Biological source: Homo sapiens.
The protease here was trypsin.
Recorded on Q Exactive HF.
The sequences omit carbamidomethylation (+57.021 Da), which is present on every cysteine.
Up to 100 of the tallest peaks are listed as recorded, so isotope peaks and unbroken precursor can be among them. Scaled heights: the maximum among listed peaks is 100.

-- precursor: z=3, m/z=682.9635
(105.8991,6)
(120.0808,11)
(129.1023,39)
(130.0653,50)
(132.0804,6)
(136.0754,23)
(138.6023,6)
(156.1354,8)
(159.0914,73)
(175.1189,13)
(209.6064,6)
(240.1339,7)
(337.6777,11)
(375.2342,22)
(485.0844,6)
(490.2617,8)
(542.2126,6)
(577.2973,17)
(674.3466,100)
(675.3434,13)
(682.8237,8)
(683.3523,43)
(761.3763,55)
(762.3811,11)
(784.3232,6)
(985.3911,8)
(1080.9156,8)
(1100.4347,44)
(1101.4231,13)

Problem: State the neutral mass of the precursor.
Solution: The calculation (m/z − 1.00728) × 3 returns 2045.869 Da.

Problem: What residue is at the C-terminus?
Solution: Arginine (R).

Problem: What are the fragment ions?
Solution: 674.3466 y6; 159.0914 immonium W; 761.3763 y7; 1100.4347 b9; 136.0754 immonium Y; 375.2342 y3; 577.2973 y5; 175.1189 y1; 337.6777 y6 2+; 762.3811 y7 isotope; 985.3911 b8; 490.2617 y4; 542.2126 b9-NH3 2+; 784.3232 b6

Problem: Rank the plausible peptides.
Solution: {"GEYRDYSNDWSPSDTVR": "99%"}